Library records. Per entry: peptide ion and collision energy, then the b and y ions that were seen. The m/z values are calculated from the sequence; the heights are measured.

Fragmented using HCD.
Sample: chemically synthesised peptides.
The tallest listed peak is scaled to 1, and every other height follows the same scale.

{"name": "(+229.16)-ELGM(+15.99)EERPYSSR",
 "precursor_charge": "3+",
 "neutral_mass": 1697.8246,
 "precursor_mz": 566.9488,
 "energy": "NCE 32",
 "x": [175.119,359.213,383.204,447.725,529.318,609.299,676.354,762.864,805.396],
 "y": [0.200,0.100,0.200,1.000,0.100,0.600,0.100,0.200,0.200],
 "ion": ["y1","b1","y6++","y7++","b3","y5","b4","b11++","b5"]}

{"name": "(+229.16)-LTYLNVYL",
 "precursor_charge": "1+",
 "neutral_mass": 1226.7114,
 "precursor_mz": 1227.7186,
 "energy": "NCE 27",
 "x": [343.254,444.302,607.365,720.449,834.492,933.561,1096.624],
 "y": [0.130,0.170,0.290,0.470,0.620,1.000,0.450],
 "ion": ["b1","b2","b3","b4","b5","b6","b7"]}

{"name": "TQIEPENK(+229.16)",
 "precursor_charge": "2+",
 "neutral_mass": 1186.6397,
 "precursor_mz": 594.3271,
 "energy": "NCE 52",
 "x": [230.114,343.198,376.276,490.319,619.361,716.414],
 "y": [1.000,0.030,0.180,0.210,0.120,0.120],
 "ion": ["b2","b3","y1","y2","y3","y4"]}

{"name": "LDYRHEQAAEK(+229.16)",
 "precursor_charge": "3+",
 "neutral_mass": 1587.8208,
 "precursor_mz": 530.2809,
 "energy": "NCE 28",
 "x": [229.118,288.681,324.200,343.174,376.276,388.229,407.696,452.750,471.725,505.318,507.244,521.280,542.762,548.283,576.355,599.331,607.283,647.393,680.862,685.342,738.376,775.451,814.384,942.443],
 "y": [0.071,0.050,0.030,0.020,0.354,0.050,0.172,0.050,0.889,0.667,1.000,0.081,0.485,0.040,0.596,0.091,0.172,0.475,0.283,0.141,0.252,0.061,0.131,0.030],
 "ion": ["b2","y3++","y4++","b5++","y1","y5++","b6++","y6++","b7++","y2","b8++","y7++","b9++","b4","y3","y8++","b10++","y4","y9++","b5","y10++","y5","b6","b7"]}

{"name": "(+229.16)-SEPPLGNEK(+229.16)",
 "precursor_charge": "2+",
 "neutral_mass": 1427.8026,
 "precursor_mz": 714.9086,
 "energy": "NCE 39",
 "x": [317.202,376.276,443.763,446.245,492.290,505.318,543.298,619.361,640.350,676.383,753.434,789.467,810.456,886.520,924.499,983.572,1053.541,1112.615],
 "y": [0.330,0.270,0.100,1.000,0.540,0.100,0.170,0.090,0.010,0.300,0.060,0.090,0.030,0.300,0.040,0.750,0.060,0.040],
 "ion": ["b1","y1","y6++","b2","y7++","y2","b3","y3","b4","y4","b5","y5","b6","y6","b7","y7","b8","y8"]}

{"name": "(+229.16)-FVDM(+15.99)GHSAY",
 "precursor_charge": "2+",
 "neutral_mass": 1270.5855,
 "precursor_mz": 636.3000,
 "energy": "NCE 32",
 "x": [182.081,253.118,340.150,377.239,466.729,476.307,477.209,510.245,534.231,545.763,591.334,681.266,738.369,795.391,932.450],
 "y": [0.140,0.040,0.040,0.130,0.530,0.140,0.080,0.540,0.040,0.160,1.000,0.040,0.220,0.580,0.050],
 "ion": ["y1","y2","y3","b1","b6++","b2","y4","b7++","y5","b8++","b3","y6","b4","b5","b6"]}

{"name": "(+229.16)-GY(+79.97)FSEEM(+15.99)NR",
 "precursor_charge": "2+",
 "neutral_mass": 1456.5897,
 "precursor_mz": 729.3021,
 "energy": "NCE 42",
 "x": [175.119,287.192,289.162,436.197,530.221,565.240,677.290,764.322,893.364,1022.407],
 "y": [1.000,0.330,0.450,0.040,0.470,0.020,0.380,0.270,0.570,0.380],
 "ion": ["y1","b1","y2","y3","b2","y4","b3","b4","b5","b6"]}